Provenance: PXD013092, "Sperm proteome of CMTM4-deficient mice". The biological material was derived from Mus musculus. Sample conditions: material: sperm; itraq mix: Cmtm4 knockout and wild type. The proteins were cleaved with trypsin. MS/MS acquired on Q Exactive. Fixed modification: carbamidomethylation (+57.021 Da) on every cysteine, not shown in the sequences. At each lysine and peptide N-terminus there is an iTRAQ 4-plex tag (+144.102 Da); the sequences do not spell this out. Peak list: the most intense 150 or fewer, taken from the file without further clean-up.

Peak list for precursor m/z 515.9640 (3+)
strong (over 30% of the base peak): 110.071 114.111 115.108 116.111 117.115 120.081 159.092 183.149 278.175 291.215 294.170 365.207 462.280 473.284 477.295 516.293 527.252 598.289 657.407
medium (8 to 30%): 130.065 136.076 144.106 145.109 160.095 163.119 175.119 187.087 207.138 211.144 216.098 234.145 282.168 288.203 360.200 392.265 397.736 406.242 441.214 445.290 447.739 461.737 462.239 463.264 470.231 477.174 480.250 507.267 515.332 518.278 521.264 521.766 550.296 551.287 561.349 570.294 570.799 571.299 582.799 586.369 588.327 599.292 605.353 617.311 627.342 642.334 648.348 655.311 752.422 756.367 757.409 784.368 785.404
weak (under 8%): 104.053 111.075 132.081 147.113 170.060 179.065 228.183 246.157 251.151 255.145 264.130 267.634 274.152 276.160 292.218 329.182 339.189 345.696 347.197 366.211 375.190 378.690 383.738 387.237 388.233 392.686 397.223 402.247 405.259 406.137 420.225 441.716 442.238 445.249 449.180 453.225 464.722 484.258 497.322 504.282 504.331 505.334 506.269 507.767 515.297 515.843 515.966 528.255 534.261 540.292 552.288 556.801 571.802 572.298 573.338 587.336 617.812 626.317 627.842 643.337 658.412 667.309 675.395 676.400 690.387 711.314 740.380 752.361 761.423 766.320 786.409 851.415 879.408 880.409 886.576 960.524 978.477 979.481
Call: TNIIAHFQWK
Match confidence: very high
Modifications: only the fixed ones
Calculated mass: 1544.8707 Da
Precursor error: -0.4 ppm
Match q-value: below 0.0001
Species: Mus musculus
Observed mass: 1544.870 Da
Assignments: immonium W (159.092), tag reporter (117.115), immonium H (110.071), y(1)+ (291.215), tag reporter (116.111), tag reporter (114.111), tag reporter (115.108), b(3)+ (473.284), immonium F (120.081), b(5)+ (657.407), y(2)+ (477.295), tag ion (145.109), y(3)-NH3+ (588.327), b(4)+ (586.369), y(4)+ (752.422), a(3)+ (445.290), b(2)+ (360.200), b(6)++ (397.736), immonium W 13C (160.095), y(3)+ (605.353), y(5)++ (445.249), y(1)+ 13C (292.218), b(1)+ (246.157), immonium H 13C (111.075), b(5)+ 13C (658.412), parent+++ (515.966), y(6)+ (960.524)